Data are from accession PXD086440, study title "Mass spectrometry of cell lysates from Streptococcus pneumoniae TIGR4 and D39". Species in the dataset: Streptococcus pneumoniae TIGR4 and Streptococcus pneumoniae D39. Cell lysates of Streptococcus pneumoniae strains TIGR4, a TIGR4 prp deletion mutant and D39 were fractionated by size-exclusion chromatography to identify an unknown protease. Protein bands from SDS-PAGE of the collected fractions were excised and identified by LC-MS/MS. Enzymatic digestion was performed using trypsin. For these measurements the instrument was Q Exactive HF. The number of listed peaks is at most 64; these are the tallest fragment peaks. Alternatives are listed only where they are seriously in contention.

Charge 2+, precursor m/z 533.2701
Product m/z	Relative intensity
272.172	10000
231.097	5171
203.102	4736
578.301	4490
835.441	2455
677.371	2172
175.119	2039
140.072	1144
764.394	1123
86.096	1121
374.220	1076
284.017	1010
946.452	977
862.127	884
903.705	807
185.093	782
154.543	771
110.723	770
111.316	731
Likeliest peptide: TEASVGFGAAR (0.99)
Monoisotopic mass: 1064.5251 Da
Error: +0.5 ppm
Intensity explained: 55%
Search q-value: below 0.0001
Protein's organism: Streptococcus pneumoniae
Precursor neutral mass: 1064.526 Da
Residues whose order the peaks leave open: T1-E2, G6-F7, G8-A10
Marked peaks:
mz,ion
175.119,y1
374.220,y4
578.301,y6
677.371,y7
764.394,y8
835.441,y9
231.097,b2
203.102,a2